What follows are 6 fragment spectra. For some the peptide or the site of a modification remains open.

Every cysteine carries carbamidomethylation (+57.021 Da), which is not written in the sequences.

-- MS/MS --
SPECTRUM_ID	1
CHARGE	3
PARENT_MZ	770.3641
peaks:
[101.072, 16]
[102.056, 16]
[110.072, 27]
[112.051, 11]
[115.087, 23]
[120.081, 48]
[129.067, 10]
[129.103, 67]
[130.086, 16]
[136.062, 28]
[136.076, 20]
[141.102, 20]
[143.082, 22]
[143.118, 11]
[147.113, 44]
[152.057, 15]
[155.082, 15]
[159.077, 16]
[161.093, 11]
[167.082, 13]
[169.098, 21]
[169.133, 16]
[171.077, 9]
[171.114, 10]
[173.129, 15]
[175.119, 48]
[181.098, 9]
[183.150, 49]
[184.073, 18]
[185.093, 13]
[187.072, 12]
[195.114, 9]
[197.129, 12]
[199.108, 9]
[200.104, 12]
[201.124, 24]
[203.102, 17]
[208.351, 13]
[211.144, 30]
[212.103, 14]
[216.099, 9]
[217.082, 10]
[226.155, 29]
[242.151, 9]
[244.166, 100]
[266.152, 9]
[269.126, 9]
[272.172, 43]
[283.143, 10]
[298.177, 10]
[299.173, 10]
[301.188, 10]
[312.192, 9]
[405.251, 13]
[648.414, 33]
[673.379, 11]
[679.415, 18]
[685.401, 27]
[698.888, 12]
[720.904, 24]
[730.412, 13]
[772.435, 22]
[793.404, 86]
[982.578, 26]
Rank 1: QASASDADVSDIS(+79.97)PLSPVTAAAR (confidence 25%); or QAS(+79.97)ASDADVSDISPLSPVTAAAR (confidence 15%); or QASAS(+79.97)DADVSDISPLSPVTAAAR (confidence 10%); or QASASDADVS(+79.97)DISPLSPVTAAAR (confidence 5%); or none of these (confidence 45%)
Identified fragments for the leading candidate: a1+ = 101.072, y1+ = 175.119, b2+ = 200.104, b3-H2O+ = 269.126, y7+ = 685.401, y8+ = 772.435, y10+ = 982.578

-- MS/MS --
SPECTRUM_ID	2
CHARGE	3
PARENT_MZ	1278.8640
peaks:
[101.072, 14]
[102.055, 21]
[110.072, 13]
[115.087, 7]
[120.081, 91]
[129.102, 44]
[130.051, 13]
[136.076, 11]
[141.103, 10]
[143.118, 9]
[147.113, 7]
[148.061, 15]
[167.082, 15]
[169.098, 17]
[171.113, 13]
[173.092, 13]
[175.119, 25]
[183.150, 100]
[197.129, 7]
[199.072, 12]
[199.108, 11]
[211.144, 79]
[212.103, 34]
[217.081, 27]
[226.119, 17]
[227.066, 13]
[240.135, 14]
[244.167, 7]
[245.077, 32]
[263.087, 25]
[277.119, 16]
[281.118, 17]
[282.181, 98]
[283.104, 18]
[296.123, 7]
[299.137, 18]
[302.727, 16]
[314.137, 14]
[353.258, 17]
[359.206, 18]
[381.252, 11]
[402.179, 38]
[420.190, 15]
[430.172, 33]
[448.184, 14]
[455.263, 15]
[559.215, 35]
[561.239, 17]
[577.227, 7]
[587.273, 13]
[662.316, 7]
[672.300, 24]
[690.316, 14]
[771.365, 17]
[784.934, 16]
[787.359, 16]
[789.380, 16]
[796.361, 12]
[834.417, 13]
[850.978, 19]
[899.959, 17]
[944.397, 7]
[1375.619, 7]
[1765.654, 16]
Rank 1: EGGGFELVDKDEVDTPIAVPNS(+79.97)FDYHTDAEDEDE (confidence 45%); or EGGGFELVDKDEVDTPIAVPNSFDYHT(+79.97)DAEDEDE (confidence 25%); or EGGGFELVDKDEVDT(+79.97)PIAVPNSFDYHTDAEDEDE (confidence 15%); or none of these (confidence 15%)
Identified fragments for the leading candidate: a1+ = 102.055, imm. H = 110.072, imm. F = 120.081, y1-H2O+ = 130.051, imm. Y = 136.076, y1+ = 148.061, y2-H2O+ = 245.077, y2+ = 263.087, int PIA = 282.181, b4-H2O+ = 283.104, int DTP-H2O = 296.123, int DTP = 314.137, int PIAV = 381.252, int YHT = 402.179, a5+ = 420.190, b5-H2O+ = 430.172, b5+ = 448.184, b6-H2O+ = 559.215, b6+ = 577.227, a7+ = 662.316, b7-H2O+ = 672.300, b7+ = 690.316, b8-H2O+ = 771.365, b15-H2O++ = 787.359, b8+ = 789.380, b15++ = 796.361, y15-H3PO4+ = 1765.654

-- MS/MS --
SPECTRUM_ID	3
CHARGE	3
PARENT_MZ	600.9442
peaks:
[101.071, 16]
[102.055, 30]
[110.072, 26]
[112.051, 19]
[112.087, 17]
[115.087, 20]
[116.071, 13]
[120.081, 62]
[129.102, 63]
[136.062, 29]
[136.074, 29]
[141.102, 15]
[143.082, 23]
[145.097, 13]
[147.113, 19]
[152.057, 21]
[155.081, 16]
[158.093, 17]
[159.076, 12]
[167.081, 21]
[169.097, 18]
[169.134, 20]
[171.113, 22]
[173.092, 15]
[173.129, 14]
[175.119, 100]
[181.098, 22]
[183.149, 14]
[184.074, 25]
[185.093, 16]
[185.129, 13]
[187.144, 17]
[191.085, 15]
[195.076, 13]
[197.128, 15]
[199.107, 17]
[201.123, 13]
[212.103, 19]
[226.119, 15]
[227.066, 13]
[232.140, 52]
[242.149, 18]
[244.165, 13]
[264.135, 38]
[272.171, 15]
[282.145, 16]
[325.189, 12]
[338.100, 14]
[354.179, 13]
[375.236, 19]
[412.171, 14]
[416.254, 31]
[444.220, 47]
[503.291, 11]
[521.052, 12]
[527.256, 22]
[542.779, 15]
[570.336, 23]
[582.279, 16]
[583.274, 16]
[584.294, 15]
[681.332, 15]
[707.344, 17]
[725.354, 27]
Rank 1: ATGSTSGFLGVPTT(+79.97)PDGR (confidence 85%); or ATGSTSGFLGVPT(+79.97)TPDGR (confidence 5%)
Mass error: +0.9 ppm
Identified fragments for the leading candidate: imm. R-NH3 = 112.087, imm. F = 120.081, a2+ = 145.097, b2-H2O+ = 155.081, y1-NH3+ = 158.093, b2+ = 173.092, y1+ = 175.119, b3-H2O+ = 212.103, y2+ = 232.140, y5-H3PO4++ = 264.135, y7++ = 412.171, y4+ = 444.220, y5-H3PO4+ = 527.256, y7-H3PO4+ = 725.354

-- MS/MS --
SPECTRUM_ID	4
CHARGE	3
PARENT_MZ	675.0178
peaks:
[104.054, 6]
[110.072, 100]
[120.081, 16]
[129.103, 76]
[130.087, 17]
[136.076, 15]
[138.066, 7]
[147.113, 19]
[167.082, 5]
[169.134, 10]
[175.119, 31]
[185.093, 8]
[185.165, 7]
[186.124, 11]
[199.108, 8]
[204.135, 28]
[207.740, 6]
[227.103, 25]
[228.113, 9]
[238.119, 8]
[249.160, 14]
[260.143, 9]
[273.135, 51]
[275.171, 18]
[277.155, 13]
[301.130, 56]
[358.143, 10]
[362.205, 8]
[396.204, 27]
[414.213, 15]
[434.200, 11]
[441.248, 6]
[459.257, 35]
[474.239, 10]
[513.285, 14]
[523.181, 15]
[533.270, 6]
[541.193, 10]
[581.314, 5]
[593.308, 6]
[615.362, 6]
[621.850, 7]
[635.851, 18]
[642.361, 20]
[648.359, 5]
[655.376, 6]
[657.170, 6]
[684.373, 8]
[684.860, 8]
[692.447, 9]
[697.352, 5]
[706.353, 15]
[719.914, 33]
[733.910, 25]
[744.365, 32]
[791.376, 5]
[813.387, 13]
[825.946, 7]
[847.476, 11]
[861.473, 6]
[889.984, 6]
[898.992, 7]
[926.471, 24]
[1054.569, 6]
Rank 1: RSYSVT(+79.97)DRLPLPVPSAGK (confidence 70%); or RSYS(+79.97)VTDRLPLPVPSAGK (confidence 15%); or RS(+79.97)YSVTDRLPLPVPSAGK (confidence 10%)
Identified fragments for the leading candidate: y1-H2O+ = 129.103, y1-NH3+ = 130.087, imm. Y = 136.076, y1+ = 147.113, y2-H2O+ = 186.124, y2+ = 204.135, y3+ = 275.171, y4+ = 362.205, y5-H2O+ = 441.248, y5+ = 459.257, b8-H3PO4++ = 474.239, b5+ = 593.308, b11-H3PO4++ = 635.851, precursor-H3PO4+++ = 642.361, y7+ = 655.376, b12-H3PO4++ = 684.373, b13-H3PO4++ = 733.910, b7-H3PO4+ = 791.376, b15-H3PO4++ = 825.946, b16-H3PO4++ = 861.473, b17-H3PO4++ = 889.984

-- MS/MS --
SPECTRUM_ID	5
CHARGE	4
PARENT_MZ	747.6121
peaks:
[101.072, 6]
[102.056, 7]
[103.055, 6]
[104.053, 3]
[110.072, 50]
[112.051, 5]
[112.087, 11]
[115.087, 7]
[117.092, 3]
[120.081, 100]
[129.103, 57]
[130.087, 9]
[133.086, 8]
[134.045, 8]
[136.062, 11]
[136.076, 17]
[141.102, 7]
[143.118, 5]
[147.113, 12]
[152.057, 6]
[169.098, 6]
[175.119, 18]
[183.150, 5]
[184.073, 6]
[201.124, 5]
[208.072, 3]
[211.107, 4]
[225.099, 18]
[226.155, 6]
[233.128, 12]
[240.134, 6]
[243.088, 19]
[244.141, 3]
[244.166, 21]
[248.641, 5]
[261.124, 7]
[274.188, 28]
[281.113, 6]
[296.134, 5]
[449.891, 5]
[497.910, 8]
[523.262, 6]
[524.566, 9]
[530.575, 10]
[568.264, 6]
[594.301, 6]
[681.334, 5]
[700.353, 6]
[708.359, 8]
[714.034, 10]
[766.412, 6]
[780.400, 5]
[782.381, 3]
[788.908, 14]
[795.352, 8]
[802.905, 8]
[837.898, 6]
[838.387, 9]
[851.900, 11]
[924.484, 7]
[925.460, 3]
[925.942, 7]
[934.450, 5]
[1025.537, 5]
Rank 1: RRNS(+79.97)GGTIGTNHNSGLPYTSAGNTHLPK (confidence 50%); or RRNSGGTIGTNHNS(+79.97)GLPYTSAGNTHLPK (confidence 20%); or RRNSGGT(+79.97)IGTNHNSGLPYTSAGNTHLPK (confidence 15%); or RRNSGGTIGT(+79.97)NHNSGLPYTSAGNTHLPK (confidence 5%)
Identified fragments for the leading candidate: imm. H = 110.072, imm. R-NH3 = 112.087, y1-H2O+ = 129.103, y1-NH3+ = 130.087, imm. Y = 136.076, y1+ = 147.113, y2-H2O+ = 226.155, y2+ = 244.166, b4-H3PO4++ = 248.641, b15+++ = 530.575, b16+++ = 568.264, y7+ = 766.412, b15++ = 795.352, b16-H3PO4++ = 802.905, b16++ = 851.900, y9+ = 924.484, y10+ = 1025.537

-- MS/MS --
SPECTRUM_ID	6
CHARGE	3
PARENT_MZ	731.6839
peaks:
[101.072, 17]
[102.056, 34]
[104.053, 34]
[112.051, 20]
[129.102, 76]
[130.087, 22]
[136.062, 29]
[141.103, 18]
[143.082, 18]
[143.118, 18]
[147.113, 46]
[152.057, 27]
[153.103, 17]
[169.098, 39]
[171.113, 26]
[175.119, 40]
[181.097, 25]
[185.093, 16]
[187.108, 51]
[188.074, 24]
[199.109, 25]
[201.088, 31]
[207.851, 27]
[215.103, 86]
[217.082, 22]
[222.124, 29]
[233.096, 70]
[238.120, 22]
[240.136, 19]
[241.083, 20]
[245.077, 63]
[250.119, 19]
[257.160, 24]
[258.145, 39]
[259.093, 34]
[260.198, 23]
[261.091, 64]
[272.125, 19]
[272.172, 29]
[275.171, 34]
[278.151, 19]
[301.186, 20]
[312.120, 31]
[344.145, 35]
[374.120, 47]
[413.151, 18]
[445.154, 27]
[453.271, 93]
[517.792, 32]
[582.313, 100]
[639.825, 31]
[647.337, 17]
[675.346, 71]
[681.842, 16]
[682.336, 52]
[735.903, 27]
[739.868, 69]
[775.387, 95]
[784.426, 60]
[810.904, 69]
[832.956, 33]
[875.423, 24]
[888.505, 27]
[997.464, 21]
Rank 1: MEST(+79.97)PPPATRVPTSTVADQK (confidence 60%); or MES(+79.97)TPPPATRVPTSTVADQK (confidence 30%)
Identified fragments for the leading candidate: imm. Q = 101.072, imm. E = 102.056, imm. M = 104.053, y1-H2O+ = 129.102, y1-NH3+ = 130.087, y1+ = 147.113, a2+ = 233.096, y2-H2O+ = 257.160, y2-NH3+ = 258.145, b2+ = 261.091, y2+ = 275.171, y14++ = 735.903, y15++ = 784.426, y16++ = 832.956

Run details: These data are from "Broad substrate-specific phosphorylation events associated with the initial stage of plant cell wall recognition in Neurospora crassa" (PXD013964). This one is from Neurospora crassa. Peptides were generated by digestion with trypsin. Note that the instrument was Q Exactive.